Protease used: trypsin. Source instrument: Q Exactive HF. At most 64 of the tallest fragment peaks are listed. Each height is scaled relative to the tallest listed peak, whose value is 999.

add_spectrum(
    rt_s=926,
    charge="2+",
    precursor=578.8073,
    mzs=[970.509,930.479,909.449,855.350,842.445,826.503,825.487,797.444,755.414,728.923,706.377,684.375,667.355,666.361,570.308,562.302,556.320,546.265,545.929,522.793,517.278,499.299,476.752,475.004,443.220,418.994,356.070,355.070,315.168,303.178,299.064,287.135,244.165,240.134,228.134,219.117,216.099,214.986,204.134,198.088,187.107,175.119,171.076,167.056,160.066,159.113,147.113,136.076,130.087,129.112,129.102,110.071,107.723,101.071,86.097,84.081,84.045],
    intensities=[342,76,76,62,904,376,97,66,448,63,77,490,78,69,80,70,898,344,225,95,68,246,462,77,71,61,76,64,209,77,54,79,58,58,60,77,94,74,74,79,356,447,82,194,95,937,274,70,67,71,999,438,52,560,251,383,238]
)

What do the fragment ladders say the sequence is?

Charge 2+ and m/z 578.8073 put the neutral mass of the precursor at 1155.600 Da.

The y series is read from the C-terminus and starts from water plus a proton (19.018):
y1 175.119: +156.101 = R
y2 303.178: +128.059 = Q
y4 499.299: +196.121 = a gap (could be P + V, in either order)
y5 556.320: +57.021 = G
y6 684.375: +128.055 = Q
y7 755.414: +71.039 = A
y8 842.445: +87.031 = S
y9 970.509: +128.064 = Q
Whole peptide (MH+) minus the last y ion: 186.10 = a gap (could be W, or S + V, in either order)

b series, N-terminal residue first, counted from a proton (1.007):
b2 187.107: +186.100 = a gap (could be S + V, in either order)
b3 315.168: +128.061 = Q

These singly charged ions give only part of the sequence: (186.100 Da)QSAQG(196.121 Da)QR.

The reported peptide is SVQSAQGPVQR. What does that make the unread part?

186.100: SV, 186.100 by calculation
196.121: PV, 196.121 by calculation
Peptide mass: 1155.600 Da (calculated).

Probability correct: 99%
Labelled peaks: 159.113 -> a2; 842.445 -> y8; 556.320 -> y5; 101.071 -> imm. Q; 684.375 -> y6; 476.752 -> y9-H2O(2+); 755.414 -> y7; 175.119 -> y1; 187.107 -> b2; 970.509 -> y9; 499.299 -> y4; 84.045 -> imm. Q-NH3; 315.168 -> b3; 216.099 -> internal QS; 198.088 -> internal QS-H2O; 287.135 -> internal QSA; 667.355 -> y6-NH3; 303.178 -> y2; 129.112 -> imm. R; 228.134 -> internal VQ